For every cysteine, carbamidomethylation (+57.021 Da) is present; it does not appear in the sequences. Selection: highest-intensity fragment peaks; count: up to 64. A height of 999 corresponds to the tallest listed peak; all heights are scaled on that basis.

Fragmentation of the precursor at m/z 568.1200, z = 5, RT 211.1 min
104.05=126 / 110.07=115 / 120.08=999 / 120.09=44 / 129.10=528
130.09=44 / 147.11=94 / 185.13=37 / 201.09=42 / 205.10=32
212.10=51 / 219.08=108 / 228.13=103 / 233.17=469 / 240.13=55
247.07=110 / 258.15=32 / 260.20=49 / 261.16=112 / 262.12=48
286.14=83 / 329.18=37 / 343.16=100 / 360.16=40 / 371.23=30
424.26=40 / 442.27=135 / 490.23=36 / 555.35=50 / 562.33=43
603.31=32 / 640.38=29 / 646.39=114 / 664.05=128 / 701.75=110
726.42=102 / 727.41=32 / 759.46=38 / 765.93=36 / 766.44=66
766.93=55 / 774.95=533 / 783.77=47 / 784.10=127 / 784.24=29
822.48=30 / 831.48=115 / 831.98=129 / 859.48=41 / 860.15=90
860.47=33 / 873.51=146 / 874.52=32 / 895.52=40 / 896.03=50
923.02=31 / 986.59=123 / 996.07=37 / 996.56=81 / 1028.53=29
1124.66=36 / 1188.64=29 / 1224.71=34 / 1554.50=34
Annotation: 104.05 (imm. M) | 110.07 (imm. H) | 120.08 (imm. F) | 129.10 (y1-H2O+) | 130.09 (y1-NH3+) | 147.11 (y1+) | 185.13 (int LA) | 201.09 (int AE) | 205.10 (int FG) | 212.10 (int PN) | 219.08 (int DM-CO) | 228.13 (int NL) | 233.17 (a2+) | 240.13 (int EK-H2O) | 247.07 (int DM) | 258.15 (int EK) | 260.20 (y2+) | 261.16 (b2+) | 262.12 (int FGG) | 286.14 (int GLD) | 329.18 (int AEK) | 343.16 (int GGLD) | 360.16 (int LDM) | 371.23 (y7-H2O++) | 442.27 (int LAEK) | 562.33 (y10++) | 603.31 (b6+) | 640.38 (y17+++) | 646.39 (y6+) | 664.05 (y18+++) | 701.75 (y19+++) | 726.42 (y13++) | 759.46 (y7+) | 765.93 (y14-H2O++) | 766.44 (y14-NH3++) | 774.95 (y14++) | 783.77 (y21+++) | 784.10 (y21+++ isotope) | 822.48 (y15-H2O++) | 831.48 (y15++) | 831.98 (y15++ isotope) | 859.48 (y24+++) | 873.51 (y8+) | 895.52 (y16++) | 896.03 (y16++ isotope) | 986.59 (y9+) | 1224.71 (y11+)
ID: IFGGLDMLAEKLPNLTHLNLSGNKLK
Confidence in the match: confident
Calculated monoisotopic mass: 2835.5681 Da
Precursor mass error: -1.6 ppm
Source protein: Acidic leucine-rich nuclear phosphoprotein 32 family member B (ANP32B, Q92688)
Protein positions: 76-101
Protein's organism: Homo sapiens
Measured neutral mass: 2835.564 Da
Order taken from the database: I1-F2, G3-L5, N14-L15, S21-K24

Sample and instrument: The origin of the sample is Homo sapiens. Sample details: material: peripheral blood mononuclear cells; treatment: inflammatory stimulation plus dexamethasone; extract: cytoplasmic proteins. Proteins were subjected to digestion with trypsin. The fragments were produced by HCD.